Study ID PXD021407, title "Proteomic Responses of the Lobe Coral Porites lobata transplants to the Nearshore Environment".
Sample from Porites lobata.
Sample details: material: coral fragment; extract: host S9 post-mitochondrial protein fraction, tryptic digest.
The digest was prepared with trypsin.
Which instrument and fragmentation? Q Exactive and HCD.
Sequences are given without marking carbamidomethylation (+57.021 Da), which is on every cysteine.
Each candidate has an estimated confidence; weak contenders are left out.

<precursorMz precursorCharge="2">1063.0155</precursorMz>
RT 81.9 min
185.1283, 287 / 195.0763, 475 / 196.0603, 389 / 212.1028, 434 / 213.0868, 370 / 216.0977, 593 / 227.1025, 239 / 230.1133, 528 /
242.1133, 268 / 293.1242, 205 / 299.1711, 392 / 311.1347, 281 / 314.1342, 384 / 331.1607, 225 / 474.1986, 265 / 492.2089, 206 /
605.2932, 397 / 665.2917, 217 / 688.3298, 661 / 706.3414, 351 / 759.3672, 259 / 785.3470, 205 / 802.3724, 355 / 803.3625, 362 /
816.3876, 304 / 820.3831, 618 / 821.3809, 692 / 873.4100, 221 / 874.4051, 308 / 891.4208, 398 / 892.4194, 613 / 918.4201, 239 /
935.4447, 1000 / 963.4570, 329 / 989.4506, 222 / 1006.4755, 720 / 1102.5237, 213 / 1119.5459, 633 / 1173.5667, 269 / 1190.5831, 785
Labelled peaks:
230.1133 → y2 +NP
331.1607 → y3 +T
935.4447 → y9
1006.4755 → y10 +A
185.1283 → b2 +AI
299.1711 → b3 +N
816.3876 → b8
963.4570 → b9 +F
1119.5459 → b11 +GV
1190.5831 → b12 +A
212.1028 → y2-H2O
213.0868 → y2-NH3
314.1342 → y3-NH3
820.3831 → y8-H2O
918.4201 → y9-NH3
989.4506 → y10-NH3
1102.5237 → b11-NH3
1173.5667 → b12-NH3
216.0977 → int TN
227.1025 → int PE
242.1133 → int PGS
492.2089 → int PGSSY
605.2932 → int PGSSYL
665.2917 → int PESGFF
Shortlist:
* AINPESGFFGVAPGSSYLTNP: 90%
Mods: none; Molecular formula: C97H141N23O31; Precursor mass error: +0.0 ppm; Backbone bonds with an ion: 8 of 20; Protein match: phosphoenolpyruvate carboxykinase (GTP) (PLOB_00004381, A0ABN8QBF0); Species: Porites lobata; Precursor neutral mass: 2124.016 Da; Residues the ladder does not order: A1-I2, P4-F8, G10-V11, P13-L18, N20-P21